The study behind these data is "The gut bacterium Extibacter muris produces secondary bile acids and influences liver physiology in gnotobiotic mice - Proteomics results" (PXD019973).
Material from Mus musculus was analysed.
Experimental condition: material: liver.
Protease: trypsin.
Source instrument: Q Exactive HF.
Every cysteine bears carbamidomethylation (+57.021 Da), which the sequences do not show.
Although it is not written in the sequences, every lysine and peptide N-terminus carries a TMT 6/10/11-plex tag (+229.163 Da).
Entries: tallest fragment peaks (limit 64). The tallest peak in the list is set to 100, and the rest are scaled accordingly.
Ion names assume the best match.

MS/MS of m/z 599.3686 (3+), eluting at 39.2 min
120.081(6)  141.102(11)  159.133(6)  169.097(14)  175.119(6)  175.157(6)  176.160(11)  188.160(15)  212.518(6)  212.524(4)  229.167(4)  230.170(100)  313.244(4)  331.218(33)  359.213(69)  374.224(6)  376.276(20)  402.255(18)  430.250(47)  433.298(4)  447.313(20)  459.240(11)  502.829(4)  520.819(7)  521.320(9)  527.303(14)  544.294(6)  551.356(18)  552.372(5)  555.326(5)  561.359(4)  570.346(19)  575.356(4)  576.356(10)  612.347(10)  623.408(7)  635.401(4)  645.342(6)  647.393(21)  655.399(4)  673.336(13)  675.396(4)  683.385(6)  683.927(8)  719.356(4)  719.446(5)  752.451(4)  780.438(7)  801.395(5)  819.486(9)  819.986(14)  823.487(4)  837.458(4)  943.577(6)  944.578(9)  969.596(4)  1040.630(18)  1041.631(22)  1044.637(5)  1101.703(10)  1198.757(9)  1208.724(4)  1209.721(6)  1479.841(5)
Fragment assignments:
- y(1)+, 376.276
- y(2)+, 447.313
- y(3)+, 576.356
- y(4)+, 647.393
- y(5)++, 502.829
- y(6)+, 1101.703
- y(6)++, 551.356
- y(7)+, 1198.757
- y(8)++, 635.401
- y(9)++, 683.927
- y(10)++, 719.446
- b(1)+, 359.213
- b(2)+, 430.250
- b(3)+, 527.303
- b(7)++, 575.356
- b(9)++, 675.396
- a(1)+, 331.218
- a(2)+, 402.255
- int. AP-CO, 141.102
- int. AP, 169.097
- int. PPK, 552.372
- int. APPK, 623.408
- int. PKAE, 655.399
- int. PPKAE, 752.451
- int. PPKAEA, 823.487
- whole tag, 230.170
Best candidate: EAPAPPKAEAK
Probability: 0.99
Explained intensity: 61% | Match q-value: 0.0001 | Source protein: Large ribosomal subunit protein uL23 (Rpl23a, P62751) | Location: 8-18 | Measured neutral mass: 1795.084 Da | Order not shown by the fragments: none